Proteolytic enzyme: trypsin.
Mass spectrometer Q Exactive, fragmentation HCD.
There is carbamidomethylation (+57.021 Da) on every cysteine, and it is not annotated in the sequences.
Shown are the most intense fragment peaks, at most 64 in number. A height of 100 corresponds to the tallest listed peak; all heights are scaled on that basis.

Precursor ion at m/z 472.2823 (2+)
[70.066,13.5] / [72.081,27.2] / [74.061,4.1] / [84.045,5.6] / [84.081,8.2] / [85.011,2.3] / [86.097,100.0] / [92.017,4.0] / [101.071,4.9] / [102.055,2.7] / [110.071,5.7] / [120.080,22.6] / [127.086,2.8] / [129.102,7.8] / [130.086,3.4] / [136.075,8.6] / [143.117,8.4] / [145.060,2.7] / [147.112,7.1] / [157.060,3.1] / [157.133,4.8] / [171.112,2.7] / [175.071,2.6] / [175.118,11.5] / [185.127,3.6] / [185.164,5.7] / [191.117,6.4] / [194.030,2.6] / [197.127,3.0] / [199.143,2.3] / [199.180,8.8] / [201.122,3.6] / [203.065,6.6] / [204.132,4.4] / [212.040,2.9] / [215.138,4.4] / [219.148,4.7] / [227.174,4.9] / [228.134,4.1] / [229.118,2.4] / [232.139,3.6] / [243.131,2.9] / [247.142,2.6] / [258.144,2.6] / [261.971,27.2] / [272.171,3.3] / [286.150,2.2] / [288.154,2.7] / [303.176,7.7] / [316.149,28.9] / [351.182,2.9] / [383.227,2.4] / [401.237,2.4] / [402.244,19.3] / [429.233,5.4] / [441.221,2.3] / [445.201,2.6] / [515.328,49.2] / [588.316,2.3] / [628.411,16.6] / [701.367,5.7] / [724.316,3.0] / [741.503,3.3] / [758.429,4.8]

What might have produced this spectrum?
SDLIIVAGR (confident)

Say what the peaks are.
175.118  y1
232.139  y2
303.176  y3
402.244  y4
515.328  y5
628.411  y6
203.065  b2
316.149  b3
429.233  b4
286.150  y3-NH3
175.071  a2
288.154  a3
401.237  a4
143.117  int(VA-CO)
171.112  int(VA)
199.180  int(LI-CO)
201.122  int(DL-CO)
227.174  int(LI)
228.134  int(VAG)
229.118  int(DL)
72.081  V immonium
86.097  L/I immonium

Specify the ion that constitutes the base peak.
m/z 86.097 is identified as L/I immonium, representing the immonium ion of leucine or isoleucine.